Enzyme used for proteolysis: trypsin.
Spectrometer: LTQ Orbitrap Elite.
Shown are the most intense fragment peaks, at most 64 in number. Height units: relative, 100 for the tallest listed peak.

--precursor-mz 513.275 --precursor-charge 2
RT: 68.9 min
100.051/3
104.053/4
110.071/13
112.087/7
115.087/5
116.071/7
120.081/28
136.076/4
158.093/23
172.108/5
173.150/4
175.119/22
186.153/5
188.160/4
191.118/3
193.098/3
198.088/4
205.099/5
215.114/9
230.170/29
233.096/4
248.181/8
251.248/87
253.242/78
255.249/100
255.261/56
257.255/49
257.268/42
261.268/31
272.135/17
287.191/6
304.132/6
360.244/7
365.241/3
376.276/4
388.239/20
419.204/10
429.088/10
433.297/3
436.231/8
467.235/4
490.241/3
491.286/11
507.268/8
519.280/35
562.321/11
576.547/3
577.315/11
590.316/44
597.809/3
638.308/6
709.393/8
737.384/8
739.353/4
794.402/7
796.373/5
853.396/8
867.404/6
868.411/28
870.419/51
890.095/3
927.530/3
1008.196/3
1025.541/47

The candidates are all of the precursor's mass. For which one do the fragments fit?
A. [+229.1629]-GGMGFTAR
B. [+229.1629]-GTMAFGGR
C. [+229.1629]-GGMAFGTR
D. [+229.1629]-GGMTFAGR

The answer is B. Matches among the b and y ions: 3 for A, 11 for B, 3 for C and 4 for D.

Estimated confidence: 0.99
Fragment ions: y1 175.119; y4 436.231; y5 507.268; y6 638.308; y7 739.353; b1 287.191; b2 388.239; b3 519.280; b4 590.316; b5 737.384; b6 794.402; y1-17 158.093; y2-17 215.114; y3-17 272.135; y4-17 419.204; y5-17 490.241; a2 360.244; a3 491.286; a4 562.321; a5 709.393; p 1025.541; internal TMA 304.132; immonium M 104.053; immonium R-17 112.087; immonium F 120.081; whole tag 230.170